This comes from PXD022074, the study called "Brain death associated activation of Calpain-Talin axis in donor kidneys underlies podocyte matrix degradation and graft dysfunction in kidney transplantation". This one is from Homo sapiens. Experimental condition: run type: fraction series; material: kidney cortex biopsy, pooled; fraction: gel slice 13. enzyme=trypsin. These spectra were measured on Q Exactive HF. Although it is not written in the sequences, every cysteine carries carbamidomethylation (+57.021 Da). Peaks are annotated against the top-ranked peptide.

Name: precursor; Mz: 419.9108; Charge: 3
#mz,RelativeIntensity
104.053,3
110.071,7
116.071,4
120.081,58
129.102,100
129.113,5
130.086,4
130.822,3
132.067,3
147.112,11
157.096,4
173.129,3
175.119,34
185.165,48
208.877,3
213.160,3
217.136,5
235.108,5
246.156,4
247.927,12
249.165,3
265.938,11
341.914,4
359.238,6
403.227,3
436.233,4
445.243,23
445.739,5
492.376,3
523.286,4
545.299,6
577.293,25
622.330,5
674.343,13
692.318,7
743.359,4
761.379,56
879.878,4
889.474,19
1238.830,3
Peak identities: 175.119 -> y1+, 246.156 -> y2+, 359.238 -> y3+, 545.299 -> y5+, 674.343 -> y6+, 761.379 -> y7+, 889.474 -> y8+, 445.243 -> y8++, 523.286 -> y10++, 213.160 -> b2+, 743.359 -> y7-H2O+, 436.233 -> y8-H2O++, 185.165 -> a2+, 129.102 -> internal GV-CO, 157.096 -> internal GV, 129.113 -> imm R
Proposed peptide: VIGVKSEGEIAR
Match probability: 99%
Alternative assignments: none close
Monoisotopic mass: 1256.7089 Da; Error: +1.4 ppm; Intensity explained: 63%; Protein: Rab GDP dissociation inhibitor beta (GDI2, P50395); Location: 265-276; Taxon: Homo sapiens; Residues whose order the peaks leave open: V1-I2, G3-V4, G8-E9